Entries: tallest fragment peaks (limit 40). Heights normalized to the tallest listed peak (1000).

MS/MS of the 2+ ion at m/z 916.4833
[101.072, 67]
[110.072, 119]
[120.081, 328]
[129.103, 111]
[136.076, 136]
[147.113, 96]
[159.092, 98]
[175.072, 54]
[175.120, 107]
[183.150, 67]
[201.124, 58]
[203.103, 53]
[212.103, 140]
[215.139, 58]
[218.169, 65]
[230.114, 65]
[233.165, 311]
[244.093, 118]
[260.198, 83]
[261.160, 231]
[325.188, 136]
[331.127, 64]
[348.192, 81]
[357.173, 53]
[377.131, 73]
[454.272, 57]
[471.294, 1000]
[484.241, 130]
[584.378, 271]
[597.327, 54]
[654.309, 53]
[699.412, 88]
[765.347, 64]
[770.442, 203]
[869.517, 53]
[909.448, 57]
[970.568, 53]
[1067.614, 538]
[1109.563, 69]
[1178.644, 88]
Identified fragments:
* 147.113 = y1+ +K
* 260.198 = y2+ +L
* 471.294 = y4+ +PN
* 584.378 = y5+ +I
* 699.412 = y6+ +D
* 770.442 = y7+ +A
* 869.517 = y8+ +V
* 970.568 = y9+ +T
* 1067.614 = y10+ +P
* 261.160 = b2+ +LF
* 348.192 = b3+ +S
* 765.347 = b7+
* 129.103 = y1-H2O+
* 454.272 = y4-NH3+
* 1178.644 = y11-NH3+
* 233.165 = a2+
* 175.072 = SS internal
* 201.124 = TV internal
* 212.103 = PN internal
* 244.093 = DQ internal
* 325.188 = IPN internal
* 331.127 = SDQ internal
* 377.131 = SSSD internal
* 484.241 = PTVAD internal
* 597.327 = PTVADI internal
* 101.072 = Q immonium
* 120.081 = F immonium
Putative peptide: LFSSSDQPTVADIPNLK
Posterior probability: 0.90
Mods: none
Explained intensity: 82%
Cleavages seen: 11 of 16
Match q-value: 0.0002
Observed mass: 1830.952 Da
Order not fixed by the main ion series: L1-F2, S4-Q7, P14-N15

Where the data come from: For digestion, trypsin was used. Which instrument? Q Exactive.